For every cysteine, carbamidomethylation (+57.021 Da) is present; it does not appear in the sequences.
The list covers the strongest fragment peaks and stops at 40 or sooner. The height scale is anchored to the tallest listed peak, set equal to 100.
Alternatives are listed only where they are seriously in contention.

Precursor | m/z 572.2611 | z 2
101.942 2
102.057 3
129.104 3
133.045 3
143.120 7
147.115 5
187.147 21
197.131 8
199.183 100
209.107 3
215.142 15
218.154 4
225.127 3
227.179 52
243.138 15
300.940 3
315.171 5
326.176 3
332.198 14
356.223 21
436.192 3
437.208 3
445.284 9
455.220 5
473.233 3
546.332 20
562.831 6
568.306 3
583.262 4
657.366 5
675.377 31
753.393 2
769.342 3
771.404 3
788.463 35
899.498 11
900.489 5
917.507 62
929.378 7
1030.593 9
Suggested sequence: TICWFCEK (probable, 90%)
Chemical formula: C51H74N12O14S2; Monoisotopic mass: 1142.4889 Da; Mass error: +16.4 ppm; Share of listed intensity explained: 14%; Bond coverage: 5 of 7; Protein: Thymidine kinase (tdk, A0A1D2LST0); Taxon: Brochothrix thermosphacta; Order taken from the database: T1-I2, C6-E7
Peaks accounted for:
- y_1 +K, 147.115
- y_3 +CE, 436.192
- y_4 +F, 583.262
- y_5 +W, 769.342
- y_6 +C, 929.378
- b_2 +TI, 215.142
- y_1-H2O, 129.104
- b_2-H2O, 197.131
- a_2, 187.147
- immonium E, 102.057
- immonium C(cam), 133.045
Probably mixed in: LLEIETLNAK, charge 2, m/z 572.34; its peaks: y_2 218.154, b_2 227.179, y_3 332.198, b_3 356.223, y_4 445.284, y_5 546.332, y_6 675.377, y_7 788.463, y_8 917.507, y_9 1030.593

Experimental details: The peptides come from proteins digested with trypsin. Acquired on Q Exactive HF-X with HCD.